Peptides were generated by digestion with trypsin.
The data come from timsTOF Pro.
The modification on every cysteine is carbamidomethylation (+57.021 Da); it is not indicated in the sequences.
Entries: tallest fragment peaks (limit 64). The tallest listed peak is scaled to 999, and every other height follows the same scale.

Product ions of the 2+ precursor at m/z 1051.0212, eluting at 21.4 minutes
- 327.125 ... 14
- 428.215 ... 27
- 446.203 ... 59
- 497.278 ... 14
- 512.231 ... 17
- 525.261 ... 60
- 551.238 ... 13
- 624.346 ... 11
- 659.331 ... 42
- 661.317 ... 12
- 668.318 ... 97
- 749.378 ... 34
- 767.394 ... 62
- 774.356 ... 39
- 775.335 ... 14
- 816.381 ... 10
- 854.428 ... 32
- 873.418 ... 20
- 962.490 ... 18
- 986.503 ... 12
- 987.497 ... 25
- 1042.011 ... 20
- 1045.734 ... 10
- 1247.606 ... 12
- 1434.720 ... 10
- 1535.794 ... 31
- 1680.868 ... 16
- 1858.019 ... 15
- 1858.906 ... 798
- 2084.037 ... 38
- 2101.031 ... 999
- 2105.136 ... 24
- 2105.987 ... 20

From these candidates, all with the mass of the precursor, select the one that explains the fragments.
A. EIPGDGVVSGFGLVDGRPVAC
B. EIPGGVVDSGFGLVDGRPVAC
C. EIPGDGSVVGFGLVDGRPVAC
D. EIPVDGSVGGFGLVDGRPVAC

It is A, EIPGDGVVSGFGLVDGRPVAC. b and y ions with a match: 11 for A, 9 for B, 9 for C and 8 for D.

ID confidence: secure
Fragment annotation:
  446.203 y4
  659.331 y6 +GR
  774.356 y7 +D
  873.418 y8 +V
  986.503 y9 +L
  1247.606 y12 +GFG
  1858.906 y19
  512.231 b5
  668.318 b7 +GV
  767.394 b8 +V
  854.428 b9 +S
  551.238 b6-H2O
  749.378 b8-H2O
  1042.011 prec-H2O++
  2101.031 prec
  525.261 int(PGDGVV)